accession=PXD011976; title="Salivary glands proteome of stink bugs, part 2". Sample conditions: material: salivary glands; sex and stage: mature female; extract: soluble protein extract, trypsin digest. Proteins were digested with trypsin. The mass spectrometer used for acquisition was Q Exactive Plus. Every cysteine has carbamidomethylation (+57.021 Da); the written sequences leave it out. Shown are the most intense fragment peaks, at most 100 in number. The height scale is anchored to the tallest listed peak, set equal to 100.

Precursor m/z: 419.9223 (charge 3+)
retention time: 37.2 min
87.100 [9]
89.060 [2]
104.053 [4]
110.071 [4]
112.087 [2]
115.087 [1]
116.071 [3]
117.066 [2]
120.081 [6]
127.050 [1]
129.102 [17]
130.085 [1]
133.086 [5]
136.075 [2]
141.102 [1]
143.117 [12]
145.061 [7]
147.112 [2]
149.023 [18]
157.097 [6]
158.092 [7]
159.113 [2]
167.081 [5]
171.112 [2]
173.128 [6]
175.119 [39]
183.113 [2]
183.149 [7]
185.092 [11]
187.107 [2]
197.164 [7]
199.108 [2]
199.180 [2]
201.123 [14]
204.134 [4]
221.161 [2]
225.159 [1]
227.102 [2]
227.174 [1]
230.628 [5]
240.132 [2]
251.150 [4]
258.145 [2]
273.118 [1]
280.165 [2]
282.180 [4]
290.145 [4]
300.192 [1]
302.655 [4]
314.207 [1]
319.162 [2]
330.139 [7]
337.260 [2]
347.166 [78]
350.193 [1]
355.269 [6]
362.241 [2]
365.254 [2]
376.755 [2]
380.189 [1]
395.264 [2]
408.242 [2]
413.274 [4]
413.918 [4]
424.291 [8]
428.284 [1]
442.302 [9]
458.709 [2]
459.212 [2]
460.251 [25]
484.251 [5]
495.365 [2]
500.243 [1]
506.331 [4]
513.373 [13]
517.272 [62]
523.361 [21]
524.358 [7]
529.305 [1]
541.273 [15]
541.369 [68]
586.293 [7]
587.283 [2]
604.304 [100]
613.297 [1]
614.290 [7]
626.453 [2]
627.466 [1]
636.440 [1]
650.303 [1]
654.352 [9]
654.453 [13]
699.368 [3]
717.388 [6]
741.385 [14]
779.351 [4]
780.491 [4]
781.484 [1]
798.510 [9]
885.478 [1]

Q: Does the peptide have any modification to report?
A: No, nothing to report.

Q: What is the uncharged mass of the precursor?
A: Subtract 1.00728 from the m/z and multiply the result by 3: 1256.745 Da.

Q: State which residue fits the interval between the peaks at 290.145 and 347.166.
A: Peak-to-peak difference 57.021; matches glycine (G), residue mass 57.021.

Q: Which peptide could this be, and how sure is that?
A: KLLSVLSGLGDR
Match confidence: 99%

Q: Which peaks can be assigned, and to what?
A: y1 at 175.119, y2 at 290.145, y3 at 347.166, y4 at 460.251, y4^2+ at 230.628, y5 at 517.272, y6 at 604.304, y6^2+ at 302.655, y7 at 717.388, b3 at 355.269, b4 at 442.302, b5 at 541.369, b6 at 654.453, b8 at 798.510, y1-NH3 at 158.092, y2-NH3 at 273.118, y3-NH3 at 330.139, y5-NH3 at 500.243, y6-H2O at 586.293, y6-NH3 at 587.283, y7-H2O^2+ at 350.193, y9-H2O at 885.478, b2-NH3 at 225.159, b3-H2O at 337.260, b4-H2O at 424.291, b5-H2O at 523.361, b6-H2O at 636.440, b7-H2O^2+ at 362.241, b8-H2O at 780.491, b8-NH3 at 781.484, a5 at 513.373, p-H2O^3+ at 413.918, int SG-CO at 117.066, int SG-H2O at 127.050, int GL-CO at 143.117, int SG at 145.061, int SV-CO at 159.113, int GL at 171.112, int LS-CO at 173.128, int LS-H2O at 183.113, int SV at 187.107, int LL-CO at 199.180, int LS at 201.123, int LL at 227.174, int LSG-H2O at 240.132, int LSG at 258.145, int LSV-H2O at 282.180, int LSV at 300.192, int LLS at 314.207, int LLSV at 413.274, R-NH3 immonium at 112.087